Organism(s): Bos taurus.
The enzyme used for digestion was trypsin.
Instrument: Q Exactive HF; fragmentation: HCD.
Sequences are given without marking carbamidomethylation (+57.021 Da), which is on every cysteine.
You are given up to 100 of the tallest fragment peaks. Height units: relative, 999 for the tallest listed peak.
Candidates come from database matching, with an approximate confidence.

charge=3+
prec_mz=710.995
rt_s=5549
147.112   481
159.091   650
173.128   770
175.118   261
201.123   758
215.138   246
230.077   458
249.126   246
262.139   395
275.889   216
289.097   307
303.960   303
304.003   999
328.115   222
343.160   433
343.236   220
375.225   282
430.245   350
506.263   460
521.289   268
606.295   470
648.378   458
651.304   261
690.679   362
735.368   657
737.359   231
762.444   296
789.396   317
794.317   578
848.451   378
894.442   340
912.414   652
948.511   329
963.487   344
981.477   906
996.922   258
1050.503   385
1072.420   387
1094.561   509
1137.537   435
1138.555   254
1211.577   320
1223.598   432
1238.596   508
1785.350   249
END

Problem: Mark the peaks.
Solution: 147.112 = y1 +K, 262.139 = y2 +D, 375.225 = y3 +L, 506.263 = y4 +M, 735.368 = y6 +TQ, 848.451 = y7 +L, 963.487 = y8 +D, 1050.503 = y9 +S, 1137.537 = y10 +S, 1238.596 = y11 +T, 230.077 = b2 +ND, 343.160 = b3 +L, 794.317 = b6 +CQY

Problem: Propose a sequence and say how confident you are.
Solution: NDLCQYVTSSDLTQMLDK (confident)

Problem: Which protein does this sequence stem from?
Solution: Histamine N-methyltransferase (HNMT, Q58DV7), residues 193 to 210.

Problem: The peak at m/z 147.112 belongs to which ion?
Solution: Ion: y1. m/z: 147.112. Corresponds to the last residue (K), charge 1+.

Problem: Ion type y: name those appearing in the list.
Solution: y1, y2, y3, y4, y6, y7, y8, y9, y10 and y11.

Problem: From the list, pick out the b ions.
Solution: b2, b3 and b6.